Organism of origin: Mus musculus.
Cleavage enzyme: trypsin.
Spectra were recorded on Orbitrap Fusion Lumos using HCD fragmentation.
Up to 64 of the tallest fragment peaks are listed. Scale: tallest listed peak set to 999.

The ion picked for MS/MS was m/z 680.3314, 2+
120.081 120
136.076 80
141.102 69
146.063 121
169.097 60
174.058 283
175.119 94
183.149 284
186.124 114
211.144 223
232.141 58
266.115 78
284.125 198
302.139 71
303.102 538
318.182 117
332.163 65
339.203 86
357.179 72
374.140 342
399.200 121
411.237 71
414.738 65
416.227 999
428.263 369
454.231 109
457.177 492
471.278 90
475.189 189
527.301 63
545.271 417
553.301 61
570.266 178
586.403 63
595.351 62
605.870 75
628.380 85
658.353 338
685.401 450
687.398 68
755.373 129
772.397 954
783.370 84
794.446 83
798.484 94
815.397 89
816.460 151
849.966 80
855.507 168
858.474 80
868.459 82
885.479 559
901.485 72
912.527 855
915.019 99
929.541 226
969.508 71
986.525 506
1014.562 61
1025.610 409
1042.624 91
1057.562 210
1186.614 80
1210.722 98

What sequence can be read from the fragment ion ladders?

From precursor m/z 680.3314 and charge 2+, the neutral mass comes to 1358.648 Da.

Here is the y series, read from the C-terminus and starting from water plus a proton (19.018):
y1 175.119: +156.101 = R
y2 232.141: +57.022 = G
y4 416.227: +184.086 = tentatively P + S, order unknown
y5 545.271: +129.044 = E
y6 658.353: +113.082 = L/I
y7 772.397: +114.044 = N
y8 885.479: +113.082 = L/I
y9 986.525: +101.046 = T
y10 1057.562: +71.037 = A
y11 1186.614: +129.052 = E
Gap from the last y ion to MH+: 173.04 = M with the terminal +42.01

b ions read from the N-terminal end; the starting point is a proton (1.007):
b1 174.058: +173.051 = M with the terminal +42.01
b2 303.102: +129.044 = E
b3 374.140: +71.038 = A
b4 475.189: +101.049 = T
b ion 815.397: +340.208 = a stretch of undetermined residues

Result: [Acetyl]-MEATLNLE[184.086 Da]GR, incomplete where a mass is shown. Read L as L or I.

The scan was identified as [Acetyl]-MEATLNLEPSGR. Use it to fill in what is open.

184.086 = PS (calculated 184.085)
Whole peptide: calculated 1358.650 Da, measured 1358.648.

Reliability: very strong, 99%
Peaks accounted for:
146.063: a_1
174.058: b_1
175.119: y_1
232.141: y_2
303.102: b_2
357.179: internal NLE
374.140: b_3
399.200: y_4-NH3
416.227: y_4
454.231: internal NLEP
457.177: b_4-H2O
475.189: b_4
545.271: y_5
570.266: b_5-H2O
658.353: y_6
755.373: y_7-NH3
772.397: y_7
815.397: b_7
868.459: y_8-NH3
885.479: y_8
969.508: y_9-NH3
986.525: y_9
1057.562: y_10
1186.614: y_11